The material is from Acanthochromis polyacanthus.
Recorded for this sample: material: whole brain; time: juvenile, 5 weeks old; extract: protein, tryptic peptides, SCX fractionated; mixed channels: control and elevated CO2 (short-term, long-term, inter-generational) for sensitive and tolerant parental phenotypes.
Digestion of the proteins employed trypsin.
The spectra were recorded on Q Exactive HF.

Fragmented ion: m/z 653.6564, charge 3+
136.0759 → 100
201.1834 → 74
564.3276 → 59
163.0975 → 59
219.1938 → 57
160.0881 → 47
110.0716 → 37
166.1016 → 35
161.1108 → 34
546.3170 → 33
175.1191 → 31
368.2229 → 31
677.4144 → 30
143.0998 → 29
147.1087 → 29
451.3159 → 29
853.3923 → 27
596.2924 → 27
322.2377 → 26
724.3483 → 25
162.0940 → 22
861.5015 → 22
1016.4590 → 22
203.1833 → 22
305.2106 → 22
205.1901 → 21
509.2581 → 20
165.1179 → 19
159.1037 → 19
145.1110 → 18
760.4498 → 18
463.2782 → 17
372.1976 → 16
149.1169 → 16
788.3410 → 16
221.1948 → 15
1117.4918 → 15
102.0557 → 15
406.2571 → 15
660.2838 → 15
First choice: (+304.21)-TGTITTYEQSHNM(+15.99)R - firm
Modified residues: an iTRAQ 8-plex tag on the N-terminus and oxidation on M13
Formula: C74[13C]7H131N24[15N]O29S
Precursor mass error: +0.2 ppm
Explained intensity: 41%
Bonds covered: 7 of 13
Protein match: Eukaryotic translation elongation factor 2 (A0A3Q1G5K9)
Protein positions: 482-495
Organism: Acanthochromis polyacanthus
Order taken from the database: T5-E8, S10-M13
Annotated peaks:
mz,ion
102.0557,imm E
110.0716,imm H
136.0759,imm Y
175.1191,y1
305.2106,intact tag
372.1976,y3-CH4SO
406.2571,b1
463.2782,b2
509.2581,y4-CH4SO
546.3170,b3-H2O
564.3276,b3
660.2838,y5
677.4144,b4
724.3483,y6-CH4SO
760.4498,b5-H2O
788.3410,y6
1117.4918,y9-CH4SO